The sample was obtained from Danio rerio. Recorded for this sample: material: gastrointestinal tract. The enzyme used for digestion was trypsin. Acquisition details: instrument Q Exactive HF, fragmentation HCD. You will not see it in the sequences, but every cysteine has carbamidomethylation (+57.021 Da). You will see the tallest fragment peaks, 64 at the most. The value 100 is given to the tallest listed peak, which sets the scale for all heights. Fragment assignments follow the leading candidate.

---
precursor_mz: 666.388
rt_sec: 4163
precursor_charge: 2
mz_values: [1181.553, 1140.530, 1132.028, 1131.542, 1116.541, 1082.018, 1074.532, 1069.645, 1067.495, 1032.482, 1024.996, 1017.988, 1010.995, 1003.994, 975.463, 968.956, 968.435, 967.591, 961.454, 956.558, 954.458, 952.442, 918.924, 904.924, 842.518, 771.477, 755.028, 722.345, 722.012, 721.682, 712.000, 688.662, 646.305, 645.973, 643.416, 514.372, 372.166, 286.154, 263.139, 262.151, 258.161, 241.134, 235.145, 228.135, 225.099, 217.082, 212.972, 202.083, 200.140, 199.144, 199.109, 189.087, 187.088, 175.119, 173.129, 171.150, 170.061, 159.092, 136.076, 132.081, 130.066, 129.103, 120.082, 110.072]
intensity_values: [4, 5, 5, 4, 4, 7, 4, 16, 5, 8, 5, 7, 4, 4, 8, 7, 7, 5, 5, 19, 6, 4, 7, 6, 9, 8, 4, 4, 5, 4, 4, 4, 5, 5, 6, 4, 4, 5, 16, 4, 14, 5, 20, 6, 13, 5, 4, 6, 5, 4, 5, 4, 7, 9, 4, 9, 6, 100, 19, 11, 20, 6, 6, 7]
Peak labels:
175.119,y1 +R
514.372,y4 +LIL
643.416,y5 +E
771.477,y6 +Q
842.518,y7 +A
956.558,y8 +N
1069.645,y9 +L
263.139,b2 +VY
235.145,a2
136.076,imm Y
Candidates, best first: {"VYLNAQELILR": "secure, 99%"}
Formula: C61H102N16O17; Intensity explained: 24%; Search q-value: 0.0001; Taxon: Danio rerio; Precursor neutral mass: 1330.761 Da; Order not fixed by the main ion series: V1-Y2